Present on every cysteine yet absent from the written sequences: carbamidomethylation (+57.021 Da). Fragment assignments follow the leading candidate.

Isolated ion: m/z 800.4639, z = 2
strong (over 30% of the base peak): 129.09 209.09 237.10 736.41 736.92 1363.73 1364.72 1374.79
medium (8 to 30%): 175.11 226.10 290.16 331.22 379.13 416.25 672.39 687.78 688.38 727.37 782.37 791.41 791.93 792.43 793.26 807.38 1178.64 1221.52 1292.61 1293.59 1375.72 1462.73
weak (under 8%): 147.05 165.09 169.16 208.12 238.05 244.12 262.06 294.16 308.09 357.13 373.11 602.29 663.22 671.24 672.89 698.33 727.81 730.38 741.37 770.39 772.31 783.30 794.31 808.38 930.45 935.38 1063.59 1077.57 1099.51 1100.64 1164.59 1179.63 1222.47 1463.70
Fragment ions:
| m/z | ion |
|---|---|
| 147.05 | y1 |
| 416.25 | y3 |
| 602.29 | y5 |
| 730.38 | y6 |
| 930.45 | y8 |
| 1077.57 | y9 |
| 1178.64 | y10 |
| 1374.79 | y12 |
| 687.78 | y12++ |
| 736.41 | y13++ |
| 226.10 | b2 |
| 741.37 | b7 |
| 129.09 | y1-H2O |
| 208.12 | b2-H2O |
| 209.09 | b2-NH3 |
| 727.37 | b13++ or y13-H2O++ |
| 791.41 | p-H2O++ |
| 1179.63 | y10 isotope |
| 1375.72 | y12 isotope |
Putative peptide: KPPVTFAEKGELRK 99%
Chemical formula: C73H122N20O20
Calculated mass: 1598.9144 Da
Mass error: -0.7 ppm
Explained intensity: 38%
Cleavages seen: 10 of 13
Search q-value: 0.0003
From protein: Tripartite motif-containing protein 29 (TRIM29, Q14134)
Location: 116-129
Taxon: Homo sapiens
Precursor neutral mass: 1598.913 Da
Order not shown by the fragments: P3-V4, G10-E11, L12-R13

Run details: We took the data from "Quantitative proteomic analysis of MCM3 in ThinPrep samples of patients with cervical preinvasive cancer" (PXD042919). Sample origin: Homo sapiens. Experimental condition: material: cervical cytology cells (ThinPrep liquid-based sample); method: Orbitrap Fusion Lumos, DDA. The digestion used trypsin. Expect fragment mass errors of up to 0.5 m/z.